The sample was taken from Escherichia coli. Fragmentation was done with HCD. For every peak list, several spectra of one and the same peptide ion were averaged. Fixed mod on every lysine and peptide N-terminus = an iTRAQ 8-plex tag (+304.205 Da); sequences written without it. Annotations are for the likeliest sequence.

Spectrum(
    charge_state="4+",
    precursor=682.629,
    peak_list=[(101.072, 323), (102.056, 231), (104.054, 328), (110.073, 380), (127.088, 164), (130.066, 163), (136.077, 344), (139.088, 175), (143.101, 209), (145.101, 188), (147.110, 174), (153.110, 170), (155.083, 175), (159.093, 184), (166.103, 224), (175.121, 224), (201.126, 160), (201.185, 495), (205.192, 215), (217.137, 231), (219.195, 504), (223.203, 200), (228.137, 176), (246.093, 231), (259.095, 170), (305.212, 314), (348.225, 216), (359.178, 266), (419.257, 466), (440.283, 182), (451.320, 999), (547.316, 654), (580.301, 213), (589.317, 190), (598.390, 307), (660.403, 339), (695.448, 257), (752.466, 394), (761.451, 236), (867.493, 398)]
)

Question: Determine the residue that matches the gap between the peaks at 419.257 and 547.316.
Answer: Difference 128.059, in line with glutamine (Q) (residue mass 128.059).

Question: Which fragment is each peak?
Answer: 451.320 (y1), 598.390 (y2), 695.448 (y3), 348.225 (y3++), 752.466 (y4), 867.493 (y5), 419.257 (b1), 547.316 (b2), 660.403 (b3), 761.451 (b4), 127.088 (internal-GP-CO), 155.083 (internal-GP), 201.126 (internal-SI), 228.137 (internal-NL), 246.093 (internal-MN), 359.178 (internal-LMN), 101.072 (Imm-Q), 104.054 (Imm-M), 305.212 (tag ion)

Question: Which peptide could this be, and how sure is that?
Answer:
1) NQLTSNQSILMNLVDGPFK - 0.99

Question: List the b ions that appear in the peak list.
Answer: b1, b2, b3 and b4.

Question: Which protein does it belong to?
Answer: Ribosome association toxin RatA (ratA, P0AGL5), residues 79 to 97.